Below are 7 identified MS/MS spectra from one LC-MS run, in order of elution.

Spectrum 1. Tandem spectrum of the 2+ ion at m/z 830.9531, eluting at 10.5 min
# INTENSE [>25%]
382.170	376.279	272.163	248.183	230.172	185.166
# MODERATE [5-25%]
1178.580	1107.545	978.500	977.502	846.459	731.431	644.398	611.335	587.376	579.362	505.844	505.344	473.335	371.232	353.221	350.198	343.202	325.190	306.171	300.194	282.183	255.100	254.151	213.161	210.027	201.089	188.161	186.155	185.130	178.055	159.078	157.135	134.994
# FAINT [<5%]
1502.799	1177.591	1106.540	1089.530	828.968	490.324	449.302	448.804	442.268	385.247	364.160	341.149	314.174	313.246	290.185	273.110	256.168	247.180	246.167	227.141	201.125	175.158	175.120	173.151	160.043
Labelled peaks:
y1 +K[TMT6plex]: 376.279
y2 +N: 490.324
y3 +P: 587.376
y4 +G: 644.398
y5 +S: 731.431
y6 +D: 846.459
y7 +M: 977.502
y8 +E: 1106.540
y9 +A: 1177.591
b2 +VI: 213.161
b3 +S: 300.194
b4 +A: 371.232
b3-H2O: 282.183
b4-H2O: 353.221
a2: 185.166
internal ISA-H2O: 254.151
internal ALA: 256.168
internal ISA: 272.163
internal LAE: 314.174
internal SALA: 343.202
internal ISAL: 385.247
cleaved tag: 230.172
y7 M+1: 978.500
Proposed peptides: {"VISALAEMDSGPNK[TMT6plex]": "99%"}
Chemical formula: C68[13C]4H122N17[15N]O24S
Error: +12.7 ppm
Precursor neutral mass: 1659.892 Da

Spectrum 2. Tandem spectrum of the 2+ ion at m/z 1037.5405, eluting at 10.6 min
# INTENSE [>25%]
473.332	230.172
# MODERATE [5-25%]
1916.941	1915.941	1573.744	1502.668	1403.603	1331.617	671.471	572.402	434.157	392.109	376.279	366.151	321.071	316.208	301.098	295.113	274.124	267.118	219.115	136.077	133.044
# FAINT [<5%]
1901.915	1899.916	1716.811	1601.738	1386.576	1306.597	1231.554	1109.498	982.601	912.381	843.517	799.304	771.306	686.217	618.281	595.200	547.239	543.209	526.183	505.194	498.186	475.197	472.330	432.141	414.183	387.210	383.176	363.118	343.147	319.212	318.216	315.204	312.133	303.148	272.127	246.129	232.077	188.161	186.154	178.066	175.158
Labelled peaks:
y1 +K[TMT6plex]: 376.279
y2 +P: 473.332
y3 +V: 572.402
y4 +V: 671.471
y6 +GD: 843.517
b2 +YM: 295.113
b3 +A: 366.151
b4 +C[Carbamidomethyl]: 526.183
b5 +C[Carbamidomethyl]: 686.217
b6 +L: 799.304
b7 +L: 912.381
b9 +YR: 1231.554
b11 +GD: 1403.603
b12 +V: 1502.668
b13 +V: 1601.738
y7-NH3: 982.601
b11-NH3: 1386.576
a2: 267.118
a4: 498.186
a6: 771.306
a13: 1573.744
internal AC[Carbamidomethyl]: 232.077
internal C[Carbamidomethyl]L-CO: 246.129
internal GDV: 272.127
internal C[Carbamidomethyl]L: 274.124
internal C[Carbamidomethyl]C[Carbamidomethyl]: 321.071
internal MAC[Carbamidomethyl]: 363.118
internal C[Carbamidomethyl]LL: 387.210
internal AC[Carbamidomethyl]C[Carbamidomethyl]: 392.109
internal C[Carbamidomethyl]C[Carbamidomethyl]L: 434.157
internal AC[Carbamidomethyl]C[Carbamidomethyl]L: 505.194
internal C[Carbamidomethyl]C[Carbamidomethyl]LL: 547.239
Imm-C(cam): 133.044
Imm-Y: 136.077
cleaved tag: 230.172
Proposed peptides: {"YMAC[Carbamidomethyl]C[Carbamidomethyl]LLYRGDVVPK[TMT6plex]": "99%"}
Chemical formula: C89[13C]4H149N22[15N]O24S3
Error: +12.1 ppm
Precursor neutral mass: 2073.066 Da

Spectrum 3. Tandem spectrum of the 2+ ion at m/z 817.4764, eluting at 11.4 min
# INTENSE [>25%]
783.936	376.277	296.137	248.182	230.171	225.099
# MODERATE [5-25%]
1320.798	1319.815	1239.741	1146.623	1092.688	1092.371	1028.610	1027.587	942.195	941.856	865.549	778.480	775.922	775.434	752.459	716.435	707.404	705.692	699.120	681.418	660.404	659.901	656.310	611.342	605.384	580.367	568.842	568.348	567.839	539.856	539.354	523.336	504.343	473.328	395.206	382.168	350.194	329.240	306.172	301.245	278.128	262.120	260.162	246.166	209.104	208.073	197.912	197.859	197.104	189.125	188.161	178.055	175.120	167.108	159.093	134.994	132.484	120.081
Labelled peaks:
y1 +K[TMT6plex]: 376.277
y2 +Q: 504.343
y3 +T: 605.384
y4 +F: 752.459
y5 +I: 865.549
y7 +NI: 1092.688
y8 +F: 1239.741
b2 +SH: 225.099
b3 +A: 296.137
b4 +V: 395.206
b6 +FN: 656.310
y9-H2O: 1320.798
b3-H2O: 278.128
a2: 197.104
Imm-F: 120.081
cleaved tag: 230.171
Proposed peptides: {"SHAVFNIIFTQK[TMT6plex]": "99%"}
Chemical formula: C74[13C]4H121N18[15N]O19
Error: +11.7 ppm
Precursor neutral mass: 1632.938 Da

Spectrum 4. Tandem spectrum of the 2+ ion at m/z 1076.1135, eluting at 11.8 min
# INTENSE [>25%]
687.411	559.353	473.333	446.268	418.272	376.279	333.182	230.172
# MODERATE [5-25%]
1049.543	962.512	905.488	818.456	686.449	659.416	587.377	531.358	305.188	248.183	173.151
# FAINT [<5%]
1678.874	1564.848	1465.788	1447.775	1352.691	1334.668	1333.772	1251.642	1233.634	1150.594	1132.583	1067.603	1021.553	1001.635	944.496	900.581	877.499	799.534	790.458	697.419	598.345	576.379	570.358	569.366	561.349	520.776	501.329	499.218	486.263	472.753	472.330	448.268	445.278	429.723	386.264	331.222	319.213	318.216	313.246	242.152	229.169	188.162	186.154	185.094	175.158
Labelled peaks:
y1 +K[TMT6plex]: 376.279
y2 +P: 473.333
y3 +N: 587.377
y4 +V: 686.449
y5 +I: 799.534
y6 +T: 900.581
y7 +T: 1001.635
y11: 1333.772
b1 +[TMT6plex]-C: 333.182
b2 +I: 446.268
b3 +I: 559.353
b4 +Q: 687.411
b5 +M: 818.456
b6 +S: 905.488
b7 +G: 962.512
b8 +S: 1049.543
b9 +T: 1150.594
b10 +T: 1251.642
b11 +T: 1352.691
b12 +I: 1465.788
b13 +V: 1564.848
b14 +N: 1678.874
y3-H2O: 569.366
y3-NH3: 570.358
b7-H2O: 944.496
b9-H2O: 1132.583
b10-H2O: 1233.634
b11-H2O: 1334.668
b12-H2O: 1447.775
a1: 305.188
a2: 418.272
a3: 531.358
a4: 659.416
a5: 790.458
a6: 877.499
a8: 1021.553
p-NH3++: 1067.603
internal IQ: 242.152
cleaved tag: 230.172
Proposed peptides: {"[TMT6plex]-CIIQMSGSTTTIVNPK[TMT6plex]": "99%"}
Chemical formula: C87[13C]8H165N21[15N]2O28S2
Error: +13.0 ppm
Precursor neutral mass: 2150.212 Da

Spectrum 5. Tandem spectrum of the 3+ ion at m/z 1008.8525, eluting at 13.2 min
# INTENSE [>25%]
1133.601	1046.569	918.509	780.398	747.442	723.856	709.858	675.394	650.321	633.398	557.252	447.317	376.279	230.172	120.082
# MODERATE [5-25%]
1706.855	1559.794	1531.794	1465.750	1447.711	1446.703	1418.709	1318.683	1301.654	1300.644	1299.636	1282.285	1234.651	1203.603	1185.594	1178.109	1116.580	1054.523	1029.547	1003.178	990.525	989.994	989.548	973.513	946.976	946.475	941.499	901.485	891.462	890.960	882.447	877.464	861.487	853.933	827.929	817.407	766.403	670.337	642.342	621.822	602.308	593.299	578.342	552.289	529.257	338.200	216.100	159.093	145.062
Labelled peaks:
y1 +K[TMT6plex]: 376.279
y2 +A: 447.317
y3 +W: 633.398
y4 +N: 747.442
y5 +N: 861.487
y6 +G: 918.509
y7 +A: 989.548
y8 +G: 1046.569
y9 +S: 1133.601
y11 +GQ: 1318.683
y12 +F: 1465.750
y19++: 1178.109
y20++ +L: 1234.651
b2 +SG: 145.062
b3 +A: 216.100
b6 +FGH: 557.252
b7 +L: 670.337
b8 +F: 817.407
b9 +R: 973.513
b11 +PD: 1185.594
b11++: 593.299
b12 +N: 1299.636
b12++: 650.321
b13 +F: 1446.703
b13++: 723.856
b14 +I: 1559.794
b14++: 780.398
b15 +F: 1706.855
b15++: 853.933
b16++ +G: 882.447
b17++ +Q: 946.475
b18++ +S: 989.994
y6-NH3: 901.485
y8-NH3: 1029.547
y9-NH3: 1116.580
y11-NH3: 1301.654
a6: 529.257
a7: 642.342
a13: 1418.709
a14: 1531.794
p-NH3+++: 1003.178
Imm-F: 120.082
Imm-W: 159.093
cleaved tag: 230.172
b17++ M+1: 946.976
b12 M+1: 1300.644
b13 M+1: 1447.711
Proposed peptides: {"SGAFGHLFRPDNFIFGQSGAGNNWAK[TMT6plex]": "99%"}
Chemical formula: C136[13C]4H199N38[15N]O37
Error: +12.0 ppm
Precursor neutral mass: 3023.536 Da

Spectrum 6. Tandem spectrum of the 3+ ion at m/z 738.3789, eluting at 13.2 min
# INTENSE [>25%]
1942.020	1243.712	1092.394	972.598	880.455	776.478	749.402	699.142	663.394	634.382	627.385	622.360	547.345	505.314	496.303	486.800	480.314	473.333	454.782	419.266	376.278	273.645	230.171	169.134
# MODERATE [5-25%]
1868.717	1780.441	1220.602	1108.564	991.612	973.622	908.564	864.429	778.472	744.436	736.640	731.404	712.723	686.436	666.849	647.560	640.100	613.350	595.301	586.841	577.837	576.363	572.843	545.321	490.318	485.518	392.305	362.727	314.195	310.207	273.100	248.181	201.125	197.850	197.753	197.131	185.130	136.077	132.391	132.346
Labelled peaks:
y1 +K[TMT6plex]: 376.278
y2 +N: 490.318
y3 +G: 547.345
y4 +S: 634.382
y5 +D: 749.402
y6 +M: 880.455
y8 +DL: 1108.564
b2 +LA: 185.130
b8: 864.429
b11 +IQD: 1220.602
y5-H2O: 731.404
y10-NH3++: 666.849
Imm-Y: 136.077
cleaved tag: 230.171
Proposed peptides: {"LAVTSYNDIQDLMDSGNK[TMT6plex]": "99%"}
Chemical formula: C91[13C]4H154N23[15N]O34S
Error: +11.9 ppm
Precursor neutral mass: 2212.115 Da

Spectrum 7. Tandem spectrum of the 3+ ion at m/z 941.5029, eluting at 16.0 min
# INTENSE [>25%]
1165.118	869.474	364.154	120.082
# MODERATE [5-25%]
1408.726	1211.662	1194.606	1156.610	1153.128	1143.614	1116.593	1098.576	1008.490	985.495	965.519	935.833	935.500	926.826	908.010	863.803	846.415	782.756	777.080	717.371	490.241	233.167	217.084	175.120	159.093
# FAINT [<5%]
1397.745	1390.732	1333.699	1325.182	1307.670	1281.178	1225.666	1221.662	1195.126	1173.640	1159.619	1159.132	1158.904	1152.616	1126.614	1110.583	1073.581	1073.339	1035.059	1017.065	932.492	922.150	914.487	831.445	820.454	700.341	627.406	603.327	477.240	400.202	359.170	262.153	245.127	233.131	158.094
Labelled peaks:
y1 +R: 175.120
y2 +S: 262.153
y5 +GGN: 490.241
y6 +L: 603.327
y7 +N: 717.371
y8 +E: 846.415
y16++: 908.010
y17++ +D: 965.519
y20++ +PYR: 1173.640
y21+++ +I: 820.454
y22+++ +F: 869.474
b2 +TD: 217.084
b3 +F: 364.154
b4 +I: 477.240
b8: 1008.490
b11 +SVL: 1307.670
b12 +T: 1408.726
b18++: 1110.583
b22++: 1281.178
y1-NH3: 158.094
y2-NH3: 245.127
y3-NH3: 359.170
y7-NH3: 700.341
y9-NH3: 985.495
y10-NH3: 1098.576
y11-NH3: 1211.662
y12-NH3: 1397.745
y18-NH3++: 1035.059
y19-NH3++: 1116.593
y20-NH3++: 1165.118
y21-NH3++: 1221.662
p-H2O+++: 935.500
p-NH3+++: 935.833
Imm-F: 120.082
Imm-W: 159.093
Proposed peptides: {"TDFIPYRDSVLTWLLRENLGGNSR": "99%"}
Chemical formula: C126H196N36O38
Error: +12.7 ppm
Precursor neutral mass: 2821.487 Da

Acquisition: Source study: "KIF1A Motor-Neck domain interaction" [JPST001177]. The sample was obtained from Sus scrofa. Protease used: trypsin. The instrument in this experiment was LTQ Orbitrap Velos; ions were fragmented by HCD.